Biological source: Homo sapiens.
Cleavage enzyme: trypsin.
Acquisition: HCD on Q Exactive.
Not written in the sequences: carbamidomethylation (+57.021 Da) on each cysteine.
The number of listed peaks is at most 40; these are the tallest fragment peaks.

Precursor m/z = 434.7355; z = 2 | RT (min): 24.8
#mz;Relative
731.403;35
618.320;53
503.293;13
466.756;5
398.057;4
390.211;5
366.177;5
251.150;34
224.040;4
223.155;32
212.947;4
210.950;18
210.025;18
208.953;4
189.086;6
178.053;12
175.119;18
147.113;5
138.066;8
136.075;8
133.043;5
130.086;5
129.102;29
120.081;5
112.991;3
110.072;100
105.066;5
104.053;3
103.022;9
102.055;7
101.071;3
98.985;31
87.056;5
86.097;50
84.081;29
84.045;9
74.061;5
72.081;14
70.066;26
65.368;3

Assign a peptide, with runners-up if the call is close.
HLDLSQR
Reliability: confident

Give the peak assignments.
{"84.045": "immonium Q-NH3", "86.097": "immonium L/I", "101.071": "immonium Q", "110.072": "immonium H", "175.119": "y1", "223.155": "a2", "251.150": "b2", "366.177": "b3", "390.211": "y3", "503.293": "y4", "618.320": "y5", "731.403": "y6"}

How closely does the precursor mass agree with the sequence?
Computed m/z 434.7354, giving +0.2 ppm error.

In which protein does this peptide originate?
Zinc finger protein 585B (ZNF585B, Q52M93), residues 43 to 49.